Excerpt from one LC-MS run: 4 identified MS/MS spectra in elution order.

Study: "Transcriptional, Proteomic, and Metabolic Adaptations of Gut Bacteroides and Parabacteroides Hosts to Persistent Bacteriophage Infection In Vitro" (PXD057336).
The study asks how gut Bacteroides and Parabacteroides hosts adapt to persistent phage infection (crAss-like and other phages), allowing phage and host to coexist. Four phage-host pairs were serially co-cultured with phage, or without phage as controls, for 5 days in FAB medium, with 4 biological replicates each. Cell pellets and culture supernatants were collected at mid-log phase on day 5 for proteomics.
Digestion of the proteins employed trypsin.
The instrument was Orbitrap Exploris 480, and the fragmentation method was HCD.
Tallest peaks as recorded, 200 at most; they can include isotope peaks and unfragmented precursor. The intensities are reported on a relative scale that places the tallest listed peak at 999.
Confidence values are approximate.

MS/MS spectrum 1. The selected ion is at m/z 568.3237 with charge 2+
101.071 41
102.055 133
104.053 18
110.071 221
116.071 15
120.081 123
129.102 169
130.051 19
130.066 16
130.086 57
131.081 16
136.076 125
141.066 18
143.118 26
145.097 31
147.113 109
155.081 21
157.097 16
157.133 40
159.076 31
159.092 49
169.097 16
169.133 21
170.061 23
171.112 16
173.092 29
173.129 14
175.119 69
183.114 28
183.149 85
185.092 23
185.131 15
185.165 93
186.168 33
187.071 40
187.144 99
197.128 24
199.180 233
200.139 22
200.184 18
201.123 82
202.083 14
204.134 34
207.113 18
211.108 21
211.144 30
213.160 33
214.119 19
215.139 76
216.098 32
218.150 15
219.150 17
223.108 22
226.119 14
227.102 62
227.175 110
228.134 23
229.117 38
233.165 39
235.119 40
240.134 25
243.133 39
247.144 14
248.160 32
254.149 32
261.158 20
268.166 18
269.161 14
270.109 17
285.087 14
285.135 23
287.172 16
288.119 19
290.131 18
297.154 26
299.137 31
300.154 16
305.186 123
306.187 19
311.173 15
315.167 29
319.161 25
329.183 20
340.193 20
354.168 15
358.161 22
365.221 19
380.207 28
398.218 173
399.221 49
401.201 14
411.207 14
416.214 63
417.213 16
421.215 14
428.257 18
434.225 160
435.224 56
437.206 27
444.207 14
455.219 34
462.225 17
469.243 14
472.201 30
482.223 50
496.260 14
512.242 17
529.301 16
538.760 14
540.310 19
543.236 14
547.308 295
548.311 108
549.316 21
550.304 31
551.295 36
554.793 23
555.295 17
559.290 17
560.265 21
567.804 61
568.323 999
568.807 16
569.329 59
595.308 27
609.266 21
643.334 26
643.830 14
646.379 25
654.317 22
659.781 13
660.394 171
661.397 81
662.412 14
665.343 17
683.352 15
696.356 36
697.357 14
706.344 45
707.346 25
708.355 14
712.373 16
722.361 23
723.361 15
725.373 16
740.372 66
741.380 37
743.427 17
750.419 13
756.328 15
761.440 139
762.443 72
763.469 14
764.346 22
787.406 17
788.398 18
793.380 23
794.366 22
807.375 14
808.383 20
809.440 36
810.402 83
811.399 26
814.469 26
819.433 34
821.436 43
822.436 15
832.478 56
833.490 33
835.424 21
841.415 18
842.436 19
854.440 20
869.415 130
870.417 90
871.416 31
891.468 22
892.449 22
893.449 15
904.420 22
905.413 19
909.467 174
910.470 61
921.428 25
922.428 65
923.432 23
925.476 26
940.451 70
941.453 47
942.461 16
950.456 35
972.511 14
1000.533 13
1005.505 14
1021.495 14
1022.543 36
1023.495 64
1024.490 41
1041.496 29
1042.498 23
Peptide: IIVNTIYDGK
Conf.: 0.99
Formula: C52H86N12O16
Measured neutral mass: 1134.633 Da
Ions assigned: 147.113 y1; 204.134 y2; 319.161 y3; 482.223 y4; 595.308 y5; 696.356 y6; 810.402 y7; 909.467 y8; 1022.543 y9; 227.175 b2; 129.102 y1-18; 130.086 y1-17; 793.380 y7-17; 892.449 y8-17; 972.511 b9-17; 199.180 a2; 568.323 prec(2+); 297.154 internal VNT-18; 311.173 internal NTI-18; 315.167 internal VNT; 329.183 internal NTI; 136.076 Imm-Y; 200.184 a2 isotope; 697.357 y6 isotope; 811.399 y7 isotope; 893.449 y8-17 isotope; 910.470 y8 isotope
Another precursor seems to contribute: LFHPSTGEATLIEGTK/3 at m/z 567.63, with 248.160 y2; 261.158 b2; 398.218 b3; 434.225 y4; 547.308 y5; 660.394 y6; 683.352 b6; 740.372 b7; 761.440 y7; 832.478 y8; 869.415 b8; 940.451 b9; 1041.496 b10

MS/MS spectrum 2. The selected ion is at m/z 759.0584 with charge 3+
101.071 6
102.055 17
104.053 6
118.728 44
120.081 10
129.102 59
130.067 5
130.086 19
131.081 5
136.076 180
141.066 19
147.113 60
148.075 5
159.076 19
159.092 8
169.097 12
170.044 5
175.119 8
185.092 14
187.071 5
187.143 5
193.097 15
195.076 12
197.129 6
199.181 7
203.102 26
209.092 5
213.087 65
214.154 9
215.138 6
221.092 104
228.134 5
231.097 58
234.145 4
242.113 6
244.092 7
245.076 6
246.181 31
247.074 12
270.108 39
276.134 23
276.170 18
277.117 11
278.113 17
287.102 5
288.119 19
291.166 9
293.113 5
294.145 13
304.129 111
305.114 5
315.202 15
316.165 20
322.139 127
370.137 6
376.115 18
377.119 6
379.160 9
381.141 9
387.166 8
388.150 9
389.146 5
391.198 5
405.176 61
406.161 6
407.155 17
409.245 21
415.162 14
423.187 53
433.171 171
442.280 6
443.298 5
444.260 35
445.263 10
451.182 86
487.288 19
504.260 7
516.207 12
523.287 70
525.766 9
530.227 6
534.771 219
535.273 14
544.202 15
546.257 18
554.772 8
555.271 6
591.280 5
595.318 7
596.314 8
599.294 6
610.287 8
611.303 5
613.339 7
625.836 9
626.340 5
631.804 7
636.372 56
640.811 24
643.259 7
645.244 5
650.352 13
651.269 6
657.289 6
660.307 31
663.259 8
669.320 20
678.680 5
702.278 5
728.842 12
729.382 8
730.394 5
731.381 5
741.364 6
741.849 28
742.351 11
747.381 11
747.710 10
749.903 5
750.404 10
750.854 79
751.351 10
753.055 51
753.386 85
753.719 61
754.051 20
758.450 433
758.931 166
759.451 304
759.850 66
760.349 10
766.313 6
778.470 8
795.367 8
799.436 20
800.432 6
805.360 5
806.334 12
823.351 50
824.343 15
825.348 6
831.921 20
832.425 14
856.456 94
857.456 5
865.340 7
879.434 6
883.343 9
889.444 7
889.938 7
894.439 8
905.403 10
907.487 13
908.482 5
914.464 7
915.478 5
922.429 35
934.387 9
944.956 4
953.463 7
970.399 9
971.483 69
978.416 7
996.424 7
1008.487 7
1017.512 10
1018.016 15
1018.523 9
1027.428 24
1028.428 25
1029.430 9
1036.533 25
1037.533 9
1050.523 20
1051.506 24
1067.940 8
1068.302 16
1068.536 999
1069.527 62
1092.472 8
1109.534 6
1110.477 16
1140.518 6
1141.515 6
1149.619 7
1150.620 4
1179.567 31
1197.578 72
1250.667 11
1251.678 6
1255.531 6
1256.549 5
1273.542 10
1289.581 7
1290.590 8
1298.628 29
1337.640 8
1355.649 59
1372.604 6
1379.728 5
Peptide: QLKQDPWETIEEKYPVGSK
Conf.: 0.90
Formula: C103H159N25O33
Measured neutral mass: 2274.153 Da
Ions assigned: 147.113 y1; 234.145 y2; 291.166 y3; 487.288 y5; 650.352 y6; 907.487 y8; 1036.533 y9; 1149.619 y10; 1250.667 y11; 625.836 y11(2+); 831.921 y14(2+); 889.444 y15(2+); 953.463 y16(2+); 1017.512 y17(2+); 678.680 y17(3+); 129.102 y1-18; 130.086 y1-17; 944.956 y16-17(2+); 595.318 b5-18; 879.434 b7-17; 1008.487 b8-17; 1109.534 b9-17; 554.772 b9-18(2+); 101.071 a1; 214.154 a2; 753.055 prec-18(3+); 753.386 prec-17(3+); 102.055 Imm-E; 136.076 Imm-Y; 159.092 Imm-W; 555.271 b9-18(2+) isotope; 626.340 y11(2+) isotope; 753.719 prec-17(3+) isotope; 754.051 prec-17(3+) 2nd isotope; 832.425 y14(2+) isotope; 1018.016 y17(2+) isotope; 1018.523 y17(2+) 2nd isotope; 1037.533 y9 isotope; 1150.620 y10 isotope; 1251.678 y11 isotope
Another precursor seems to contribute: YGTEPDGYINYVK/2 at m/z 759.86, with 221.092 b2; 246.181 y2; 322.139 b3; 409.245 y3; 451.182 b4; 523.287 y4; 636.372 y5; 663.259 b6; 799.436 y6; 856.456 y7; 883.343 b8; 971.483 y8; 996.424 b9; 1068.536 y9; 1110.477 b10; 1197.578 y10; 1273.542 b11; 1298.628 y11; 1355.649 y12; 1372.604 b12

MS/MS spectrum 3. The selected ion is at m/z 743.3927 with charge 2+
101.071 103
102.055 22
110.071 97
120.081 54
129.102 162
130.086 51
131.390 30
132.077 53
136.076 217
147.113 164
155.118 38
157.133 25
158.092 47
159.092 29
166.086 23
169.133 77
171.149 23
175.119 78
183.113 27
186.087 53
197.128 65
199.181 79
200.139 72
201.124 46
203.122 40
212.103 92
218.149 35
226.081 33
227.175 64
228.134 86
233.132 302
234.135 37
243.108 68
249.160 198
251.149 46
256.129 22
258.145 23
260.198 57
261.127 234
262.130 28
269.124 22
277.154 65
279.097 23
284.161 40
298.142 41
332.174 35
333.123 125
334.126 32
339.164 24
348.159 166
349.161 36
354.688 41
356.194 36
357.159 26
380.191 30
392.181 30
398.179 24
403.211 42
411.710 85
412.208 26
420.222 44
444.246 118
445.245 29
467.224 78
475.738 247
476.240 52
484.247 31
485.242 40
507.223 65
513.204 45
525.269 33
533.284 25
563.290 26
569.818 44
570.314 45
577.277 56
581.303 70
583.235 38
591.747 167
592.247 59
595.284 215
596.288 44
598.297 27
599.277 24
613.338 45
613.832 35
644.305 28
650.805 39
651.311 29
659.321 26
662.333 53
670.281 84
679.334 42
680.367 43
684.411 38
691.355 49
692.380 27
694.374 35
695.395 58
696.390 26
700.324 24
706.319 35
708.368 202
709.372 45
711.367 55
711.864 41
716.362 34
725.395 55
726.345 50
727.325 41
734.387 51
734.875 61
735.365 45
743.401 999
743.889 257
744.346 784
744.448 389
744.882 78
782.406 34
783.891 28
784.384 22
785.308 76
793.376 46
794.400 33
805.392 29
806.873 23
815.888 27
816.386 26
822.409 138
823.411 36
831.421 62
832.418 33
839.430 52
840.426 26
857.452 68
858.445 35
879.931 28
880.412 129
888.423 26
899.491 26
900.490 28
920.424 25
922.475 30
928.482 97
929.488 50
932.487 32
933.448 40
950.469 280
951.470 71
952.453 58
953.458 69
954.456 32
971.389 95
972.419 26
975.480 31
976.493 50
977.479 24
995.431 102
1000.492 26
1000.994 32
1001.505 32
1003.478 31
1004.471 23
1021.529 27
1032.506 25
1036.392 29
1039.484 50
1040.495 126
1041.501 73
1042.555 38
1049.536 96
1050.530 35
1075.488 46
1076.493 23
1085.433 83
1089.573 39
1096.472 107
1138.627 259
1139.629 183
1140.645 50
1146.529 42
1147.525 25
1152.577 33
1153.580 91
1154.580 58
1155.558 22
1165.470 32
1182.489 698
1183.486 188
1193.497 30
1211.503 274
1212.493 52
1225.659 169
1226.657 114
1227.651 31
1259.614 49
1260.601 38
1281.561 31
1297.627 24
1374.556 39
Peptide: M(+15.99)ISPLAYIHPEAK
Conf.: 0.99
Formula: C68H108N16O19S
Measured neutral mass: 1484.771 Da
Ions assigned: 147.113 y1; 218.149 y2; 444.246 y4; 581.303 y5; 857.452 y7; 928.482 y8; 1138.627 y10; 569.818 y10(2+); 1225.659 y11; 613.338 y11(2+); 261.127 b2; 348.159 b3; 129.102 y1-18; 130.086 y1-17; 200.139 y2-18; 201.124 y2-17; 563.290 y5-18; 420.222 y7-18(2+); 197.128 b2-64; 284.161 b3-64; 233.132 a2; 734.387 prec-18(2+); 734.875 prec-17(2+); 298.142 internal PEA; 445.245 internal PLAY; 102.055 Imm-E; 110.071 Imm-H; 136.076 Imm-Y; 234.135 a2 isotope; 262.130 b2 isotope; 349.161 b3 isotope; 570.314 y10(2+) isotope; 929.488 y8 isotope; 1139.629 y10 isotope; 1226.657 y11 isotope; 1227.651 y11 2nd isotope
Another precursor seems to contribute: HLESQLNQVPNWDYC(+57.02)AEK/3 at m/z 744.34, with 251.149 b2; 380.191 b3; 467.224 b4; 507.223 y4; 595.284 b5; 708.368 b6; 822.409 b7; 950.469 b8; 971.389 y7; 1049.536 b9; 1085.433 y8; 1182.489 y9; 1281.561 y10

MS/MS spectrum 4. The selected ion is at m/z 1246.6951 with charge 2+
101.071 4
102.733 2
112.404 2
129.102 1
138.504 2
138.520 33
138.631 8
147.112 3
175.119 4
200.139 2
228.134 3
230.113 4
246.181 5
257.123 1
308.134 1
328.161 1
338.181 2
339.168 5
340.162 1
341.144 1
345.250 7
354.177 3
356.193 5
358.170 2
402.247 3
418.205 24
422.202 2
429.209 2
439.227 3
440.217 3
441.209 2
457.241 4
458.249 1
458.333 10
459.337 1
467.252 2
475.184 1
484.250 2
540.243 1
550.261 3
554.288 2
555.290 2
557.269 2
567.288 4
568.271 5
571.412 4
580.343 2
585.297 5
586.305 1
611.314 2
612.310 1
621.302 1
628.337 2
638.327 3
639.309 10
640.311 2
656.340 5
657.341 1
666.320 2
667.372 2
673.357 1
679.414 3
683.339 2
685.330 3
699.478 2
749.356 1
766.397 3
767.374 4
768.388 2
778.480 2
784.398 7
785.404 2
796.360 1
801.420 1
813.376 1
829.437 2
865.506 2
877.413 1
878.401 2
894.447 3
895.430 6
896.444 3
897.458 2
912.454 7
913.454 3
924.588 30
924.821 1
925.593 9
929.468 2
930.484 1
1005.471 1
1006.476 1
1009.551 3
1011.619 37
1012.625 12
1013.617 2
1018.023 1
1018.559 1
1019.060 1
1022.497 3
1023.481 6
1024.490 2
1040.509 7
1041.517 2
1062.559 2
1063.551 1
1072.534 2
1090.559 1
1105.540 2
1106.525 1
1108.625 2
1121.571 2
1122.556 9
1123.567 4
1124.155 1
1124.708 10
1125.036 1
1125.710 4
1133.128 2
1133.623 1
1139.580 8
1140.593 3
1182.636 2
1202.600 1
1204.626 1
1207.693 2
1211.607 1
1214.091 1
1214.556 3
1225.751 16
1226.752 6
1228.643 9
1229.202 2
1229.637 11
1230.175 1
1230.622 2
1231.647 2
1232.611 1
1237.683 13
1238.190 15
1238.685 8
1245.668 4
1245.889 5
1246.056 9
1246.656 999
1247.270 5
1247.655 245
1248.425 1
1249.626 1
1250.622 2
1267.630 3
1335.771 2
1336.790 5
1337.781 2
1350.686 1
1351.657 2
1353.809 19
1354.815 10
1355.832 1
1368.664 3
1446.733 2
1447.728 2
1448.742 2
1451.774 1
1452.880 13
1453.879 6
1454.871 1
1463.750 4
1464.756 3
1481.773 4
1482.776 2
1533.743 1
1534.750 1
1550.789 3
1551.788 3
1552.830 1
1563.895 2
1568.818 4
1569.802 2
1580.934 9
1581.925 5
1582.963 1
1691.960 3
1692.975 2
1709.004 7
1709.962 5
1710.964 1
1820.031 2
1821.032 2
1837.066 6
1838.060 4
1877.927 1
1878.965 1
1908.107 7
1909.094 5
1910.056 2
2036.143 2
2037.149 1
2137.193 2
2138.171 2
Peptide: QVQTQAQQQVQTLSPQQILVVK
Conf.: 0.99
Formula: C108H186N32O35
Measured neutral mass: 2491.376 Da
Ions assigned: 147.112 y1; 246.181 y2; 345.250 y3; 458.333 y4; 571.412 y5; 699.478 y6; 924.588 y8; 1011.619 y9; 1124.708 y10; 1225.751 y11; 1353.809 y12; 1452.880 y13; 1580.934 y14; 1709.004 y15; 1837.066 y16; 1908.107 y17; 2036.143 y18; 2137.193 y19; 1133.128 y20(2+); 228.134 b2; 356.193 b3; 457.241 b4; 585.297 b5; 656.340 b6; 784.398 b7; 912.454 b8; 1040.509 b9; 1139.580 b10; 1267.630 b11; 1481.773 b13; 1568.818 b14; 129.102 y1-18; 1336.790 y12-17; 1563.895 y14-17; 1691.960 y15-17; 1820.031 y16-17; 338.181 b3-18; 339.168 b3-17; 439.227 b4-18; 440.217 b4-17; 567.288 b5-18; 568.271 b5-17; 638.327 b6-18; 639.309 b6-17; 767.374 b7-17; 894.447 b8-18; 895.430 b8-17; 1022.497 b9-18; 1023.481 b9-17; 1121.571 b10-18; 1122.556 b10-17; 1249.626 b11-18; 1250.622 b11-17; 1350.686 b12-18; 1351.657 b12-17; 1463.750 b13-18; 1550.789 b14-18; 101.071 a1; 200.139 a2; 628.337 a6; 1237.683 prec-18(2+); 230.113 internal QT; 257.123 internal QQ; 328.161 internal QAQ; 340.162 internal QTQ-18; 354.177 internal PQQ; 358.170 internal QTQ; 429.209 internal QTQA; 441.209 internal SPQQ; 484.250 internal QQQV; 580.343 internal PQQIL; 679.414 internal PQQILV; 458.249 b4 isotope; 459.337 y4 isotope; 586.305 b5 isotope; 640.311 b6-17 isotope; 657.341 b6 isotope; 785.404 b7 isotope; 913.454 b8 isotope; 925.593 y8 isotope; 1012.625 y9 isotope; 1024.490 b9-17 isotope; 1041.517 b9 isotope; 1123.567 b10-17 isotope; 1125.710 y10 isotope; 1133.623 y20(2+) isotope; 1140.593 b10 isotope; 1226.752 y11 isotope; 1238.190 prec-18(2+) isotope; 1238.685 prec-18(2+) 2nd isotope; 1354.815 y12 isotope; 1453.879 y13 isotope; 1454.871 y13 2nd isotope; 1464.756 b13-18 isotope; 1482.776 b13 isotope; 1551.788 b14-18 isotope; 1581.925 y14 isotope; 1692.975 y15-17 isotope; 1821.032 y16-17 isotope; 1838.060 y16 isotope; 2037.149 y18 isotope